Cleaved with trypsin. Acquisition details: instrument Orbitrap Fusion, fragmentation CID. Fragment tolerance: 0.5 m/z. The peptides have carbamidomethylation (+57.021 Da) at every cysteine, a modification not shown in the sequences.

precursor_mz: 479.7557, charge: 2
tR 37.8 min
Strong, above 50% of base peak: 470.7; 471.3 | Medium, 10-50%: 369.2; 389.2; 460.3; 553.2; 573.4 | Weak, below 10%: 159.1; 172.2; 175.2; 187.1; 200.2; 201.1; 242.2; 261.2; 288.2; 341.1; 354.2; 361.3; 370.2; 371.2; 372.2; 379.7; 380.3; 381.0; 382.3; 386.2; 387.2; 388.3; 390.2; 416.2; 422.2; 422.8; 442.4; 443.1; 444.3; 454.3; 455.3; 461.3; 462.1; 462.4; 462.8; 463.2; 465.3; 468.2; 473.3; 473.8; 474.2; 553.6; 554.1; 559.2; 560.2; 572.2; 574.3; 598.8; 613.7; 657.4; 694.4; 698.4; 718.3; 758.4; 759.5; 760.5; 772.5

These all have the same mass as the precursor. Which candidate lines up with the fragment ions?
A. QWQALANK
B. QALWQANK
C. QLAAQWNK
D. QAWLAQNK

D - QAWLAQNK. Counting the matched b and y ions gives 3 for A, 6 for B, 4 for C and 9 for D.

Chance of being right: 99%
Interpreted peaks: 261.2: y2 | 389.2: y3 | 460.3: y4 | 573.4: y5 | 759.5: y6 | 380.3: y6^2 | 200.2: b2 | 386.2: b3 | 372.2: y3-17 | 369.2: b3-17 | 553.2: b5-17 | 470.7: precursor-18^2 | 159.1: imm. W | 370.2: b3-17 M+1 | 390.2: y3 M+1 | 461.3: y4 M+1 | 574.3: y5 M+1 | 760.5: y6 M+1